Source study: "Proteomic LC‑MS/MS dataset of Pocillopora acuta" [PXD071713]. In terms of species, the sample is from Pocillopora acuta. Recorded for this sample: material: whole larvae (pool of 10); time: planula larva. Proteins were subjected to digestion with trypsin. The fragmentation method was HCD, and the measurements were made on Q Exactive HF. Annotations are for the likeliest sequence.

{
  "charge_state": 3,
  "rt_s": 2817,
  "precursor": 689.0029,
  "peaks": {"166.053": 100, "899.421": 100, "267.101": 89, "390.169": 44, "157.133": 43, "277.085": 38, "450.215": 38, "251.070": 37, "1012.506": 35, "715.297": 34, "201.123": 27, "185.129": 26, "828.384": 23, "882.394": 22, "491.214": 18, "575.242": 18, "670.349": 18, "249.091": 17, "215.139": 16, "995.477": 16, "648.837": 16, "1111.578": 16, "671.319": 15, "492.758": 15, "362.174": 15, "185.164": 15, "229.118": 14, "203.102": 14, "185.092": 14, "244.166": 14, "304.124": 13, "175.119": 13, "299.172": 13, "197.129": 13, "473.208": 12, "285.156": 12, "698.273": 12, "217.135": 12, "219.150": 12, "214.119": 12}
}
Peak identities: {"166.05": "y1", "267.10": "y2", "185.13": "b2", "670.35": "b6", "899.42": "b8", "450.22": "b8²⁺", "1012.51": "b9", "1111.58": "b10", "648.84": "b12²⁺", "203.10": "y2-CH4SO", "249.09": "y2-H2O", "362.17": "y3-H2O", "491.21": "y4-H2O", "882.39": "b8-NH3", "995.48": "b9-NH3", "157.13": "a2", "197.13": "internal LT-H2O", "201.12": "internal DI-CO", "214.12": "internal VN", "215.14": "internal LT", "229.12": "internal DI", "277.09": "internal M(+15.99)E", "285.16": "internal VNA", "299.17": "internal NAI", "390.17": "internal IM(+15.99)E"}
Interpretation: ALKNNENDIVNAIM(+15.99)ELTM(+15.99), probability 90%
PTMs: oxidation on M14 and oxidation on M18
Molecular formula: C85H145N23O32S2
Calculated mass: 2063.9867 Da
Mass error: +0.1 ppm
Intensity explained: 75%
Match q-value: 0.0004
Stretches of unproven order: A1-L2, K3-E6, N7-D8, N11-A12, I13-L16